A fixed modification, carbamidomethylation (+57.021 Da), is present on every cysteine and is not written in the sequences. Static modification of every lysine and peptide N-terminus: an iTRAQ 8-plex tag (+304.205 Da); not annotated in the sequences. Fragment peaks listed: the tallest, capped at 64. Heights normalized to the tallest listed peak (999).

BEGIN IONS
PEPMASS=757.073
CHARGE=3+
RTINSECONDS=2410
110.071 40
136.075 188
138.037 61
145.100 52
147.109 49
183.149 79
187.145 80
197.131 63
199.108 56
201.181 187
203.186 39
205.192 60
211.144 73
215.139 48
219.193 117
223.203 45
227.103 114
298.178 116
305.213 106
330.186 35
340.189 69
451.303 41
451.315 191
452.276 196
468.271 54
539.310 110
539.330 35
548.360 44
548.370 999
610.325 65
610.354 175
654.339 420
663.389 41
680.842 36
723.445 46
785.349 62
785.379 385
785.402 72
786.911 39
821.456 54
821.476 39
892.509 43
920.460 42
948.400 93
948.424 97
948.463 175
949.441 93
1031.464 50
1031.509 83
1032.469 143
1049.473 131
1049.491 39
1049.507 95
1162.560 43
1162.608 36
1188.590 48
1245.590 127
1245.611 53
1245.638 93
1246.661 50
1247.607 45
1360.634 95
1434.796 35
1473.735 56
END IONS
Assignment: FSDMYTLTIASADPK selected as M+1 (90%)
Modified residues: only the fixed ones
Molecular formula: C88[13C]14H162N22[15N]2O31S
Theoretical neutral mass: 2267.1969 Da
Cleavages seen: 11 of 14
Residues whose order the peaks leave open: Y5-T6, T8-I9, S11-A12
Peak annotations:
- 136.075: imm. Y
- 187.145: TL-CO internal
- 215.139: TL internal
- 305.213: whole tag
- 451.315: y1
- 452.276: b1
- 539.310: b2
- 548.370: y2
- 610.354: y9^2
- 654.339: b3
- 663.389: y3
- 785.379: b4
- 821.476: y5
- 892.509: y6
- 1031.464: b6-H2O
- 1032.469: b6-H2O M+1
- 1049.491: b6
- 1162.560: b7
- 1245.611: b8-H2O

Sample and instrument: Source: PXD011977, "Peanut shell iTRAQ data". Species sampled: Arachis hypogaea. The sample: run type: fraction series; material: shell; extract: high-pH reversed-phase peptide fraction; itraq channels: mixed treatment conditions. Cleaved with trypsin. The spectra were recorded on TripleTOF 5600.